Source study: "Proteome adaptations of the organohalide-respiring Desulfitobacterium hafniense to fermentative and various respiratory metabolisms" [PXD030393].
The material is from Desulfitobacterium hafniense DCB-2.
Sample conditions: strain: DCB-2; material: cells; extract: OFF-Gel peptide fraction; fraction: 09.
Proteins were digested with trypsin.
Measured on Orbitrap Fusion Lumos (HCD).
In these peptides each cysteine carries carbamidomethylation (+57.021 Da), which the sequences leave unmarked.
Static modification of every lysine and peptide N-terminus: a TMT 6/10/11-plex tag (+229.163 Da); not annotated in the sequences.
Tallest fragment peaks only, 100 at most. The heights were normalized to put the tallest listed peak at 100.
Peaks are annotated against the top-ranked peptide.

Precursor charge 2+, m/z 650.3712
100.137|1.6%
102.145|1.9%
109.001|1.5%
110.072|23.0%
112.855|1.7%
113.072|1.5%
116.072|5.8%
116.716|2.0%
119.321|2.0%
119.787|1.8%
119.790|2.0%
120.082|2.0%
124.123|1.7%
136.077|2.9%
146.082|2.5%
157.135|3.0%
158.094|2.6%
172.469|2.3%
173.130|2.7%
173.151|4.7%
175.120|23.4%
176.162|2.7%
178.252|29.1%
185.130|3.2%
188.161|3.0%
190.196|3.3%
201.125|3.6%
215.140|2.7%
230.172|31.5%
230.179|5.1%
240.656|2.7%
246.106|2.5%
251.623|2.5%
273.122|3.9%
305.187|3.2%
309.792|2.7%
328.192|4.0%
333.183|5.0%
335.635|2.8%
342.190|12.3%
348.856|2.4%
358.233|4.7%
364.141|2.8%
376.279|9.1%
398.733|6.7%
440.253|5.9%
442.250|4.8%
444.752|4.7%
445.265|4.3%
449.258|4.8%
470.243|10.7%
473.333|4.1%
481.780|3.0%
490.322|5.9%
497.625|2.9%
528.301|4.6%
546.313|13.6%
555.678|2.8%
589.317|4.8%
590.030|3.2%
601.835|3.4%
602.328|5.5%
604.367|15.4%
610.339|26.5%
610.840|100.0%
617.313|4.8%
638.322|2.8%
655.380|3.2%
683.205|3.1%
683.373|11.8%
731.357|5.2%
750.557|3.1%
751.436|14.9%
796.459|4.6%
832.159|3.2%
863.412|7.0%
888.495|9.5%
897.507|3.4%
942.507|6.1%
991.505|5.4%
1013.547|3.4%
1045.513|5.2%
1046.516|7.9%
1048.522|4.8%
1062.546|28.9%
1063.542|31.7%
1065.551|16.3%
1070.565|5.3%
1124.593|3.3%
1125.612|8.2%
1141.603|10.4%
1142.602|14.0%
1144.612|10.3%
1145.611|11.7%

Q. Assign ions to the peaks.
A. 175.120 y1 +R, 942.507 y8, 1013.547 y9 +A, 358.233 b2 +GA, 445.265 b3 +S, 546.313 b4 +T, 683.373 b5 +H, 342.190 b5^2, 796.459 b6 +L, 398.733 b6^2, 897.507 b7 +T, 449.258 b7^2, 1125.612 b9 +LD, 158.094 y1-NH3, 273.122 y2-NH3, 528.301 b4-H2O, 333.183 b5-H2O^2, 440.253 b7-H2O^2, 655.380 a5, 110.072 immonium H, 230.172 whole tag

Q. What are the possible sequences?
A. {"GASTHLTLDR": "very strong"}

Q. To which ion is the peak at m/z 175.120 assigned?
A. For m/z 175.120, the assignment is y1: the last residue (R), charge 1+.

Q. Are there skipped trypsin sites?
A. Missed cleavages: none.

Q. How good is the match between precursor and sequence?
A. Computed m/z 650.3646, giving +10.2 ppm error.

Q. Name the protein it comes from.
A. Methionine synthase (Dhaf_2318, B8FTB5), residues 202 to 211.